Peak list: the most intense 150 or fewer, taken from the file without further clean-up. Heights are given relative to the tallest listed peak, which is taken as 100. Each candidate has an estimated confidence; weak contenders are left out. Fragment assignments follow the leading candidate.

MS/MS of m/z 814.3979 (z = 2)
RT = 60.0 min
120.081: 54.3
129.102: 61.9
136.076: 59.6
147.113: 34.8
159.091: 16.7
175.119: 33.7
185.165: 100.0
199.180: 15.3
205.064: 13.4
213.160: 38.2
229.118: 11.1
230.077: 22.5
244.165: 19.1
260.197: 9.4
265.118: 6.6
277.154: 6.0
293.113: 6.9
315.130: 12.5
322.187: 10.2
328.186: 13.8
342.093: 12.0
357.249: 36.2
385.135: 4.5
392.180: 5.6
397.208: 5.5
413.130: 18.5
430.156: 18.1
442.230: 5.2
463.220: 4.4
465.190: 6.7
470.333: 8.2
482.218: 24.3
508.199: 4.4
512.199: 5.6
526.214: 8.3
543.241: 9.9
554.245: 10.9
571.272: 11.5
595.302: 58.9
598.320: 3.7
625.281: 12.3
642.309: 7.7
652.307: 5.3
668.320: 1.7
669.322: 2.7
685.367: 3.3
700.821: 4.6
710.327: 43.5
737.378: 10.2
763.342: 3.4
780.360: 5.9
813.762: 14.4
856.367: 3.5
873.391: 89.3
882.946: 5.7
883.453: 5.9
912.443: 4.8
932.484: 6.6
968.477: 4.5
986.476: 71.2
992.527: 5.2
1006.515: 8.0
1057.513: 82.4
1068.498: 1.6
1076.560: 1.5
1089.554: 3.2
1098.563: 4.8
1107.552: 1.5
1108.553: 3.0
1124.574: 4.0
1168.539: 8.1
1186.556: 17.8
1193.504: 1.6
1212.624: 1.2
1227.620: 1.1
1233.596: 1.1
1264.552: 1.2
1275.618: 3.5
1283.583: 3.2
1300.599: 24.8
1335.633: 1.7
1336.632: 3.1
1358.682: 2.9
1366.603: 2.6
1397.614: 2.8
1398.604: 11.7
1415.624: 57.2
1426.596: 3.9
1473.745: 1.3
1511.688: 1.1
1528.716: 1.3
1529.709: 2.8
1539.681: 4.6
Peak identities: y1 = 175.119 | y2 = 322.187 | y3 = 482.218 | y4 = 595.302 | y5 = 710.327 | y6 = 873.391 | y7 = 986.476 | y8 = 1057.513 | y9 = 1186.556 | y10 = 1300.599 | y11 = 1415.624 | y12 = 1528.716 | b2 = 213.160 | b3 = 328.186 | b4 = 442.230 | b5 = 571.272 | b6 = 642.309 | y3-NH3 = 465.190 | y6-NH3 = 856.367 | y9-H2O = 1168.539 | y11-H2O = 1397.614 | y11-NH3 = 1398.604 | y12-NH3 = 1511.688 | b5-NH3 = 554.245 | b6-NH3 = 625.281 | b7-H2O = 737.378 | a2 = 185.165 | internal-LD = 229.118 | internal-DN = 230.077 | internal-LY = 277.154 | internal-NEA = 315.130 | internal-LYD = 392.180 | internal-DNEA = 430.156 | internal-ALYD = 463.220 | F immonium = 120.081 | Y immonium = 136.076
Interpretation: VLDNEALYDIC(cam)FR
Confidence: 0.99
Modifications: carbamidomethylation on C11
Elemental formula: C72H110N18O23S
Matched intensity: 69%
Observed mass: 1626.781 Da
Specificity: one end was not made by the enzyme
Order taken from the database: none

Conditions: Proteins were cut into peptides with trypsin. Instrument for these spectra: Q Exactive HF.